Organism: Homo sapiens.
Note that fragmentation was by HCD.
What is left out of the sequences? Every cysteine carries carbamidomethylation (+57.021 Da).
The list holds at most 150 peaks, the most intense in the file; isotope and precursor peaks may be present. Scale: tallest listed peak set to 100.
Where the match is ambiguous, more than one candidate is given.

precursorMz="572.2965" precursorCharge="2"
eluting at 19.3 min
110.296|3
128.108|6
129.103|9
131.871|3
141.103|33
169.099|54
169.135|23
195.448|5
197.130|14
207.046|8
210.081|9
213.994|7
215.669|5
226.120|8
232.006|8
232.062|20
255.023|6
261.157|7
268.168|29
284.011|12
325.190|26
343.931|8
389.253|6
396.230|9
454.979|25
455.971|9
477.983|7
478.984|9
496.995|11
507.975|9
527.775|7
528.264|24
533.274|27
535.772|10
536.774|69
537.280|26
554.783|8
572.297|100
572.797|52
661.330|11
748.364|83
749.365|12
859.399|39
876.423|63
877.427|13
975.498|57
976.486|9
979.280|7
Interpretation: APVQSQGSQNK, probability 99%
Bonds covered: 7 of 10
Measured neutral mass: 1142.578 Da
Fragment annotation:
129.103,y1-H2O
141.103,a2
169.099,b2
169.135,int. PV-CO
197.130,int. PV
261.157,y2
268.168,b3
325.190,int. PVQ
396.230,b4
527.775,y10-H2O 2+
528.264,y10-NH3 2+
533.274,y5
536.774,y10 2+
537.280,y10 2+ iso1
572.297,p 2+
572.797,p 2+ iso1
661.330,y6
748.364,y7
749.365,y7 iso1
859.399,y8-NH3
876.423,y8
877.427,y8 iso1
975.498,y9